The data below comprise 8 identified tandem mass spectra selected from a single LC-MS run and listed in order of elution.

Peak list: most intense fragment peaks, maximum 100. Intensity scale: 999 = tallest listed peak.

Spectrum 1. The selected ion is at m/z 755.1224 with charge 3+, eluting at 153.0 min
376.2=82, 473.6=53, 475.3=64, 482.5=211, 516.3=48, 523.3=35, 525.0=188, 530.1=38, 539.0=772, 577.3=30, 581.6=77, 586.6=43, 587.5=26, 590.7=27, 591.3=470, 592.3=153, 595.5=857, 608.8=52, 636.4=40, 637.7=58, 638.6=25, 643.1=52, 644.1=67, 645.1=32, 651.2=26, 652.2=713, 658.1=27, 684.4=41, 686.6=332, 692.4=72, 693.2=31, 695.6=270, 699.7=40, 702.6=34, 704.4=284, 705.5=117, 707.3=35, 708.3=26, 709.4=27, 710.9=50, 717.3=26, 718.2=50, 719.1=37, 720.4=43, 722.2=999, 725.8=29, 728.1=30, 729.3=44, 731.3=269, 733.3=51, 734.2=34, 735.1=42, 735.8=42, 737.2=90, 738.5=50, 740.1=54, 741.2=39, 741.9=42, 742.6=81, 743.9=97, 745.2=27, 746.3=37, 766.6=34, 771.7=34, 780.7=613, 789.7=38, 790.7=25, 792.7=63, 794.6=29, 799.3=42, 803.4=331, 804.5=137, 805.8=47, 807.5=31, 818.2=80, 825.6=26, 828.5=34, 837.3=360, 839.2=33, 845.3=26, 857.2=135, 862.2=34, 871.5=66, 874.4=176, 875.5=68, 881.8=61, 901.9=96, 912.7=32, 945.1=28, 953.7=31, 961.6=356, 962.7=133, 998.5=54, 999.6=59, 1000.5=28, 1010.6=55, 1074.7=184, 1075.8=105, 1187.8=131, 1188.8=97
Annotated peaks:
m/z 591.3: y5
m/z 704.4: y6 +L
m/z 803.4: y7 +V
m/z 874.4: y8 +A
m/z 961.6: y9 +S
m/z 1074.7: y10 +I
m/z 1187.8: y11 +L
m/z 636.4: b4
m/z 482.5: b7++ +VNN
m/z 539.0: b8++ +I
m/z 595.5: b9++ +L
m/z 652.2: b10++ +I
m/z 695.6: b11++ +S
m/z 731.3: b12++ +A
m/z 780.7: b13++ +V
m/z 837.3: b14++ +L
m/z 376.2: y3-NH3
m/z 686.6: b11-H2O++
m/z 722.2: b12-H2O++
m/z 592.3: y5 isotope
m/z 705.5: y6 isotope
m/z 804.5: y7 isotope
m/z 875.5: y8 isotope
m/z 962.7: y9 isotope
m/z 1075.8: y10 isotope
m/z 1188.8: y11 isotope
Candidate sequences:
- (tmt)-VLGHVNNILISAVLPTAFR (secure)

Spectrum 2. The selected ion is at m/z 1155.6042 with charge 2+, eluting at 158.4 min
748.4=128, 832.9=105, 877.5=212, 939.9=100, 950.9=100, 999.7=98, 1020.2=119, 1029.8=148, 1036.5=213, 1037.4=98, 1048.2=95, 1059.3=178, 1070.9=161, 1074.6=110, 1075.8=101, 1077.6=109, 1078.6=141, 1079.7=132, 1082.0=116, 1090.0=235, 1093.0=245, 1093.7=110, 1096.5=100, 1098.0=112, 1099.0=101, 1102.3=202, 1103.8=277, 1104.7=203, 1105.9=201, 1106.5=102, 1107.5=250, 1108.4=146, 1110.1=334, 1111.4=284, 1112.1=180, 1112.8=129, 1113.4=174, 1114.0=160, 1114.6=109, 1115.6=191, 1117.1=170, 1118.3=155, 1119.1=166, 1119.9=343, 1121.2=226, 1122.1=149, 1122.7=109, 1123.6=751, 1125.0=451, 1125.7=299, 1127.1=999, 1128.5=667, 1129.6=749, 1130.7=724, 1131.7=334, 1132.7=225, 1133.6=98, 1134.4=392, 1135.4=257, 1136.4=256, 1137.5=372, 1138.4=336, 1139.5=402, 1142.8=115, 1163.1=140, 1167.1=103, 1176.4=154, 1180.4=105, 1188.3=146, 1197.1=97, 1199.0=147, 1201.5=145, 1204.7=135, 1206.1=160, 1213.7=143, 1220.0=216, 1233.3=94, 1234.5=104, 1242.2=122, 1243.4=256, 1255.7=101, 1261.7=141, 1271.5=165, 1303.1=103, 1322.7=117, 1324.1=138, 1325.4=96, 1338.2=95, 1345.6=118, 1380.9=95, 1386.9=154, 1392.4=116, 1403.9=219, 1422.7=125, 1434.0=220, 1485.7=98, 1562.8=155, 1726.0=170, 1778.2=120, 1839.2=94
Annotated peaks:
m/z 1562.8: y13
m/z 1726.0: y14 +Y
m/z 748.4: b4
m/z 877.5: b5 +E
Candidate sequences:
- (tmt)-NQLYESYYLNFISAISR (probable)

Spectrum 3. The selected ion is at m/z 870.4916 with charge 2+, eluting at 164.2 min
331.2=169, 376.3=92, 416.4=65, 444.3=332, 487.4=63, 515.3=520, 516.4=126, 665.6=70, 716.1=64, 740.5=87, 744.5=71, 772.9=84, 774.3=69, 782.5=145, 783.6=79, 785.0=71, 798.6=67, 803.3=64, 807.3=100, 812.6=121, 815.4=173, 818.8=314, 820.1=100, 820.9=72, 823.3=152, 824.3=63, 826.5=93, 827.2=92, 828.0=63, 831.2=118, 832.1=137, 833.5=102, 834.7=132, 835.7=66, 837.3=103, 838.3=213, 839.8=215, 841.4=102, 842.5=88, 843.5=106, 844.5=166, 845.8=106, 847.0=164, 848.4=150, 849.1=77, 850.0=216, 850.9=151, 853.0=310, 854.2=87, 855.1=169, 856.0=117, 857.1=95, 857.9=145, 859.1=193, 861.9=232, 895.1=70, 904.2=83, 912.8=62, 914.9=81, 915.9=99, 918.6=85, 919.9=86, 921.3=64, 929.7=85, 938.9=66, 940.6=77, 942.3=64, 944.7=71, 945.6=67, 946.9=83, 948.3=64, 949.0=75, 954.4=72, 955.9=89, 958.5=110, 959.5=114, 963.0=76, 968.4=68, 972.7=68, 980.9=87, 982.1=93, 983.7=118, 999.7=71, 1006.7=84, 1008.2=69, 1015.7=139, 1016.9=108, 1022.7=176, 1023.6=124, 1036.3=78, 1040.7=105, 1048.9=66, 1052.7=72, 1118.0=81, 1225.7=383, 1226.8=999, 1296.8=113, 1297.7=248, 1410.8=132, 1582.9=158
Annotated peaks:
m/z 958.5: y8
m/z 1225.7: y11 +PGL
m/z 1296.8: y12 +A
m/z 331.2: b1 +(tmt)-T
m/z 444.3: b2 +L
m/z 515.3: b3 +A
m/z 782.5: b6 +PGL
m/z 416.4: a2
m/z 487.4: a3
m/z 516.4: b3 isotope
m/z 783.6: b6 isotope
Candidate sequences:
- (tmt)-TLAPGLFFSLMASR (probable)

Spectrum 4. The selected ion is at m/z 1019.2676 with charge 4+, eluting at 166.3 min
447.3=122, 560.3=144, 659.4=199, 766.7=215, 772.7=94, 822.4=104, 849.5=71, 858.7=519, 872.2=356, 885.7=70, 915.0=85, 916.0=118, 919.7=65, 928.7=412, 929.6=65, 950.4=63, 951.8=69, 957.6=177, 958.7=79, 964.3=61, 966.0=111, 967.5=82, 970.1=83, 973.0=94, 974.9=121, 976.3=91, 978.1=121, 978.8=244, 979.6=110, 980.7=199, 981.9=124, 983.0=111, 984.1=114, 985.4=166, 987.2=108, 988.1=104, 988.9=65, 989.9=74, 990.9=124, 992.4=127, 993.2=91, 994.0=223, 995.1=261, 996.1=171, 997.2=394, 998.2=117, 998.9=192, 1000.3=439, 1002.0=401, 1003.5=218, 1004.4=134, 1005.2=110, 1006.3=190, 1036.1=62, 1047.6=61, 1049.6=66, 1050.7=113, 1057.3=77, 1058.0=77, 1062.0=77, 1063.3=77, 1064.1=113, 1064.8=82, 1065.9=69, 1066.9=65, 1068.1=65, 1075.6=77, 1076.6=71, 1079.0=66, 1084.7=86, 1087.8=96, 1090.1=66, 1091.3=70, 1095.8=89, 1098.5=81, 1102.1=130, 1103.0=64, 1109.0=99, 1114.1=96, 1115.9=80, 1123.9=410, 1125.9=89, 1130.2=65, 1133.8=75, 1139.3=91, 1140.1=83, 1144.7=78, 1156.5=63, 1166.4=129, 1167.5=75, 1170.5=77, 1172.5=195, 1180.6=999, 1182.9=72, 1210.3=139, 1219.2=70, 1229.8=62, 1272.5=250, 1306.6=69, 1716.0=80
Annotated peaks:
m/z 447.3: y4
m/z 560.3: y5 +L
m/z 659.4: y6 +V
m/z 885.7: y8 +LI
m/z 1306.6: y12
m/z 766.7: y14++ +PQ
m/z 1716.0: y16 +PS
m/z 858.7: y16++
m/z 915.0: y17++ +L
m/z 822.4: b13++
m/z 872.2: b14++ +V
m/z 928.7: b15++ +I
m/z 1180.6: b20++
m/z 1272.5: b22++ +PS
m/z 1144.7: y10-H2O
m/z 1050.7: y20-H2O++
m/z 1156.5: b8-H2O
m/z 1123.9: b19++ or y32+++
Candidate sequences:
- (tmt)-VMDMLHSMGPDTVVITSSDLPSPQGSNYLIVLGSQR (probable)

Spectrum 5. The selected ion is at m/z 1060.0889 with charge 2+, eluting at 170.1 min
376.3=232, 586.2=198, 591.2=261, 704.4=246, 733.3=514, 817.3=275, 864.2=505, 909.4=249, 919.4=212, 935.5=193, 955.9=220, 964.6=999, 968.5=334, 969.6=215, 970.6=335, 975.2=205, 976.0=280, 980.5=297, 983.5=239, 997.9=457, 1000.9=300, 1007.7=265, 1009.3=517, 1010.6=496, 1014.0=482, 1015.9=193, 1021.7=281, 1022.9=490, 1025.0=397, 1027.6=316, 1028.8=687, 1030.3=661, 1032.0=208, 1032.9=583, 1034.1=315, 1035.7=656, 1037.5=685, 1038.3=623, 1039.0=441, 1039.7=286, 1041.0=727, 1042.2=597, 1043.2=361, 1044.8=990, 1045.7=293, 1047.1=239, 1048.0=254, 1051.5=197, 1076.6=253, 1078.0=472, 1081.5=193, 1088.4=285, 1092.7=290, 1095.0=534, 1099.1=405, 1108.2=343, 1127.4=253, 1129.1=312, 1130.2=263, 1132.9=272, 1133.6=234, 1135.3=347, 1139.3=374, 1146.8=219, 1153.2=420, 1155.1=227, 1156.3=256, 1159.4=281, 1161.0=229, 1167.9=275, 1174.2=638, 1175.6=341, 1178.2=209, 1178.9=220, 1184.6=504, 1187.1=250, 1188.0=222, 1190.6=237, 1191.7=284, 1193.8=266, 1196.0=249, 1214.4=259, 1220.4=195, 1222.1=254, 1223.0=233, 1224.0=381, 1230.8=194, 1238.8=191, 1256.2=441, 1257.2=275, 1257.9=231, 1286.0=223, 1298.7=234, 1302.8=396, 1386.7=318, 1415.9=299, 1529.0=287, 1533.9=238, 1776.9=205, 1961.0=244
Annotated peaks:
m/z 376.3: y1 +K(tmt)
m/z 591.2: y3 +TN
m/z 704.4: y4 +I
m/z 817.3: y5 +I
m/z 980.5: y6 +Y
m/z 1127.4: y7 +F
m/z 1184.6: y8 +G
m/z 1386.7: y10 +MA
m/z 1533.9: y11 +F
m/z 1776.9: y13 +NE
m/z 586.2: b3 +(tmt)-LNE
m/z 733.3: b4 +F
m/z 864.2: b5 +M
m/z 935.5: b6 +A
m/z 1302.8: b9 +GFY
Candidate sequences:
- (tmt)-LNEFMAGFYIITNK(tmt) (secure)

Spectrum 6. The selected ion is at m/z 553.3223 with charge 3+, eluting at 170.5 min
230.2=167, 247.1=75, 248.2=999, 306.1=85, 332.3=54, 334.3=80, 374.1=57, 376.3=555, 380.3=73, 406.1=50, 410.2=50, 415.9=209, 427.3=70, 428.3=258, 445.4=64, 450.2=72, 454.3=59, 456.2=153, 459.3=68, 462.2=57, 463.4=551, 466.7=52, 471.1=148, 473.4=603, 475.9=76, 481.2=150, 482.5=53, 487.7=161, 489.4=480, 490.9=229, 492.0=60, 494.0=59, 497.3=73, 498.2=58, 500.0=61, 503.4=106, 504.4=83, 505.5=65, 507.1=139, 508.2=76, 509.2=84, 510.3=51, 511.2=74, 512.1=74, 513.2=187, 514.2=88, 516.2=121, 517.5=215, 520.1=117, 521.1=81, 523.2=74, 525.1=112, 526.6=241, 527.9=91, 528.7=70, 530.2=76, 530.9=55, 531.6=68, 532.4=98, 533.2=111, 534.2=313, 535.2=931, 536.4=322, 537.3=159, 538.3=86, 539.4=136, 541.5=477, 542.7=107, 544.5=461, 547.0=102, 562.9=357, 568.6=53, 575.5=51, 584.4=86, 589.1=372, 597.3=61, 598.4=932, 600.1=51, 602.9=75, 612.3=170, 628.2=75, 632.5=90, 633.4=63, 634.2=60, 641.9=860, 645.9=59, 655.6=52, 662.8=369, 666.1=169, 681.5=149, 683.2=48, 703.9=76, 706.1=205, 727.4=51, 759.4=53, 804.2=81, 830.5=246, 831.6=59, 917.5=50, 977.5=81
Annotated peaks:
m/z 376.3: y1 +K(tmt)
m/z 463.4: y2 +S
m/z 534.2: y3 +A
m/z 681.5: y4 +F
m/z 500.0: y7++ +VAF
m/z 759.4: b4
m/z 830.5: b5 +A
m/z 415.9: b5++
m/z 977.5: b6 +F
m/z 489.4: b6++
m/z 562.9: b7++ +F
m/z 598.4: b8++ +A
m/z 632.5: a3 or y9-H2O++
m/z 831.6: b5 isotope
Candidate sequences:
- (tmt)-FPWVAFFASK(tmt) (secure)

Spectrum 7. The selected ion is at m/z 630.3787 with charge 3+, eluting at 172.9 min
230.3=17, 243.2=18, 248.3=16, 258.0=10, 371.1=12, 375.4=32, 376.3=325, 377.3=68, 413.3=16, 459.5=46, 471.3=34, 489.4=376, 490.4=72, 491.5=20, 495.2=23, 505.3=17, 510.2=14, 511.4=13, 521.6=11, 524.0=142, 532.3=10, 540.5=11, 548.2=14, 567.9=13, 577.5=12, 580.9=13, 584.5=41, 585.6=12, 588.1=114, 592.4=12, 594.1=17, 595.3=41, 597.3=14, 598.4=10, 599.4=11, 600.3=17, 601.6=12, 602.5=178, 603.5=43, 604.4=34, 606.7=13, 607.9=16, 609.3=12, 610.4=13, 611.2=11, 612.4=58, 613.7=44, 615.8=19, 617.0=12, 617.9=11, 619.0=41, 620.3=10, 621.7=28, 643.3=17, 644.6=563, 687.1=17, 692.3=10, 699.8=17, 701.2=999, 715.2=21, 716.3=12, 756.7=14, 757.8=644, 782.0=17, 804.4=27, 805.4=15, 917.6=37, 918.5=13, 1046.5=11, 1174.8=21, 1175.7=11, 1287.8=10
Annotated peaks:
m/z 376.3: y1 +K(tmt)
m/z 489.4: y2 +L
m/z 602.5: y3 +I
m/z 804.4: b4
m/z 917.6: b5 +L
m/z 459.5: b5++
m/z 524.0: b6++ +E
m/z 1174.8: b7 +Q
m/z 588.1: b7++
m/z 644.6: b8++ +L
m/z 701.2: b9++ +I
m/z 757.8: b10++ +L
m/z 471.3: y2-H2O
m/z 584.5: y3-H2O
m/z 377.3: y1 isotope
m/z 490.4: y2 isotope
m/z 585.6: y3-H2O isotope
m/z 603.5: y3 isotope
m/z 805.4: b4 isotope
m/z 918.5: b5 isotope
m/z 1175.7: b7 isotope
Candidate sequences:
- (tmt)-TFYYLEQLILK(tmt) (secure)

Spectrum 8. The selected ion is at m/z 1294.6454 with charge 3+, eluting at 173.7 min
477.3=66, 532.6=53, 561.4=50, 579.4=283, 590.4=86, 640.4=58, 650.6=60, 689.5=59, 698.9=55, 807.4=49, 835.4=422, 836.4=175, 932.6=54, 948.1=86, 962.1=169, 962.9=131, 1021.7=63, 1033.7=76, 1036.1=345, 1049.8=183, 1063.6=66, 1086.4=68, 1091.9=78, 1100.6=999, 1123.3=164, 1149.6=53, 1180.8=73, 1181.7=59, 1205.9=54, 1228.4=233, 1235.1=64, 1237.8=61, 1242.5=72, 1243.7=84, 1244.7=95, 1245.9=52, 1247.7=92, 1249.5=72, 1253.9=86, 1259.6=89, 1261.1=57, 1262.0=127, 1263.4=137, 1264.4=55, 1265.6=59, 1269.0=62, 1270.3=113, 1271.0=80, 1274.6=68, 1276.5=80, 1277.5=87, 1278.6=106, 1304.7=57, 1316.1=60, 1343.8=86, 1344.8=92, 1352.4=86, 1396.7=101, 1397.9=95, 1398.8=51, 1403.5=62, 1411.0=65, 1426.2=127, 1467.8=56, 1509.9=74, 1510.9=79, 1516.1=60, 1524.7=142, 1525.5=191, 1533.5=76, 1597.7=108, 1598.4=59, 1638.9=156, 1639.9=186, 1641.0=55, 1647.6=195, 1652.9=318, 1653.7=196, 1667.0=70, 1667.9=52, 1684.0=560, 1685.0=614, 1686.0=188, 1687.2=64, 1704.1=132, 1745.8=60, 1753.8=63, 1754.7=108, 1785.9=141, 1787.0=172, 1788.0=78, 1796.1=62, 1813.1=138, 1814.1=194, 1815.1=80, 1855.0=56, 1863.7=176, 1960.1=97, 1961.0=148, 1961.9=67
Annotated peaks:
m/z 477.3: y2 +TK(tmt)
m/z 590.4: y3 +L
m/z 1033.7: y7
m/z 1180.8: y8 +F
m/z 1343.8: y9 +Y
m/z 1684.0: y12 +PNE
m/z 1813.1: y13 +E
m/z 1960.1: y14 +F
m/z 1243.7: y18++
m/z 579.4: b3 +(tmt)-FSD
m/z 835.4: b6 +AGQ
m/z 1063.6: b8 +PM
m/z 1396.7: b11 +SFV
m/z 1509.9: b12 +L
m/z 1638.9: b13 +E
m/z 1785.9: b14 +F
m/z 962.1: b15++ +H
m/z 1270.3: b20++
m/z 1667.0: y12-NH3
m/z 1796.1: y13-NH3
m/z 561.4: b3-H2O
m/z 836.4: b6 isotope
m/z 1181.7: y8 isotope
m/z 1397.9: b11 isotope
m/z 1510.9: b12 isotope
m/z 1639.9: b13 isotope
m/z 1667.9: y12-NH3 isotope
m/z 1685.0: y12 isotope
m/z 1787.0: b14 isotope
Candidate sequences:
- (tmt)-FSDAGQPMSFVLEFHFEPNEYFTNEVLTK(tmt) (secure)

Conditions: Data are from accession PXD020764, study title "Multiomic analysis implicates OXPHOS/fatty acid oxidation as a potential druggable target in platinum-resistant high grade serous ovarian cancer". Species of origin: Homo sapiens. Paired high grade serous ovarian cancer cell lines taken from three patients before and after acquiring platinum resistance were treated with carboplatin (8 and 24 hours) or vehicle, in biological triplicate, and profiled by multiomics to find pathways linked to resistance. These runs are the acetylome of the cell lines, multiplexed as six TMT-10plex groups, each with a pooled bridge channel. Experimental condition: material: cells; health: high grade serous ovarian cancer; extract: acetyl-lysine peptide enrichment (acetylome); multiplexed conditions: cell line pairs (platinum-sensitive and resistant), carboplatin 8 h, 24 h or vehicle, plus bridge channel. The digestion used trypsin. Mass spectrometer: Orbitrap Fusion. Fragmentation method: CID. MS2 resolution: low (0.5 m/z tolerance).